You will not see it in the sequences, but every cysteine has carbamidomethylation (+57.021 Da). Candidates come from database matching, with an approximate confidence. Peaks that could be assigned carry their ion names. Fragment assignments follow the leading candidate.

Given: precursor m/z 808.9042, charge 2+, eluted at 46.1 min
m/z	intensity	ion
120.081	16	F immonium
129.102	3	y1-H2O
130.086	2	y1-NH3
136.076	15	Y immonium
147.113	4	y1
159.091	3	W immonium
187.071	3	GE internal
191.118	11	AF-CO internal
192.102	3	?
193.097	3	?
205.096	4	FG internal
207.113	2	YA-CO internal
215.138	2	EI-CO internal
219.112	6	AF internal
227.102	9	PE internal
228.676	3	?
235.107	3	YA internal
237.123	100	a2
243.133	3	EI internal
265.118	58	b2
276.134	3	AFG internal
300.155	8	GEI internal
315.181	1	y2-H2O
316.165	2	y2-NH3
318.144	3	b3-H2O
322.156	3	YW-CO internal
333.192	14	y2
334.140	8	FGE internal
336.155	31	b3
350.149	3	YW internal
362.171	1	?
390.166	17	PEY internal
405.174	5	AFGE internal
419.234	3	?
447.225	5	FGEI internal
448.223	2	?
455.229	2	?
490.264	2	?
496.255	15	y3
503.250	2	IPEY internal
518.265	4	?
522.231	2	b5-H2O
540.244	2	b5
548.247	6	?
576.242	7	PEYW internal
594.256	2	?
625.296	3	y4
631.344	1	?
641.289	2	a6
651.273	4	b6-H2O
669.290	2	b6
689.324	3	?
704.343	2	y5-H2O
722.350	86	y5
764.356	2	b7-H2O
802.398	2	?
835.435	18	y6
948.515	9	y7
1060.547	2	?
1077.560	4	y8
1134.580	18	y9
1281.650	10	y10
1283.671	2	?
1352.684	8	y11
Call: TYAFGEIIPEYWK, 99%
Molecular formula: C80H109N15O21
Matched intensity: 93%
Bond coverage: 11 of 12
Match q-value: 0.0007
Observed mass: 1615.794 Da
Order not shown by the fragments: T1-Y2

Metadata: The sample was digested using trypsin. Setup: Q Exactive HF, HCD.